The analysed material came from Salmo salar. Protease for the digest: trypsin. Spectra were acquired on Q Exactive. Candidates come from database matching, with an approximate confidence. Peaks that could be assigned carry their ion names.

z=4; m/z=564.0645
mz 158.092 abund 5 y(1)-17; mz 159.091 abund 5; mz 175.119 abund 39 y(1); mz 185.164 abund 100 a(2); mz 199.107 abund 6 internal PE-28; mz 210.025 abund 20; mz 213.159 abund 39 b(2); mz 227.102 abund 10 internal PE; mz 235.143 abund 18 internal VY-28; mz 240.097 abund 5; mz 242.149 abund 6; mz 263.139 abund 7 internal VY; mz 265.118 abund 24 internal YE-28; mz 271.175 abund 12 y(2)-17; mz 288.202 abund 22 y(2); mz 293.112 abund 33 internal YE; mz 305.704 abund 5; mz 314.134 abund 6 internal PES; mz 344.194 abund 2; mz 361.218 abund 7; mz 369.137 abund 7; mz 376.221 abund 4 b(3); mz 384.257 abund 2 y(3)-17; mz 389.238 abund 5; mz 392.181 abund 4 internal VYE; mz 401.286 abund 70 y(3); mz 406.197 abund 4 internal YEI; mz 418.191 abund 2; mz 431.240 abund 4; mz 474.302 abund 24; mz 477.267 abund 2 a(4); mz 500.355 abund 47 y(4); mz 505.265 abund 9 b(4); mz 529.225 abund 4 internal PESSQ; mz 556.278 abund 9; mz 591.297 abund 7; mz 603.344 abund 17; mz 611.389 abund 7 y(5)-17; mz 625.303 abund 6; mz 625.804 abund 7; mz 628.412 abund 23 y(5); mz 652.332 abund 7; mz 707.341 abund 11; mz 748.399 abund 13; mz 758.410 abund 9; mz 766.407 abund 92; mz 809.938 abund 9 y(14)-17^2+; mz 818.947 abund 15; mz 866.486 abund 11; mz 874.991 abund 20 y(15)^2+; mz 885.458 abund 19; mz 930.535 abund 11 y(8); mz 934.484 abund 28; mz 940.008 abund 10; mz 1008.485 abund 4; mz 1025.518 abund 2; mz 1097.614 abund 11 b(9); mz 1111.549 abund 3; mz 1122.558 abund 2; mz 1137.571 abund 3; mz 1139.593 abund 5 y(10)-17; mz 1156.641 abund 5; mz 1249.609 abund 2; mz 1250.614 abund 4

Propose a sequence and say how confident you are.
LVYEISVRHPESSQQVILR (prob. 99%)

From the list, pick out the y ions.
y1, y2, y3, y4, y5, y8 and y15.

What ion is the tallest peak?
At m/z 185.164 the ion is a(2), which denotes the first 2 residues (LV), charge 1+, minus CO.

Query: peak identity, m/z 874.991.
m/z 874.991 = y(15)^2+; the last 15 residues (ISVRHPESSQQVILR), charge 2+.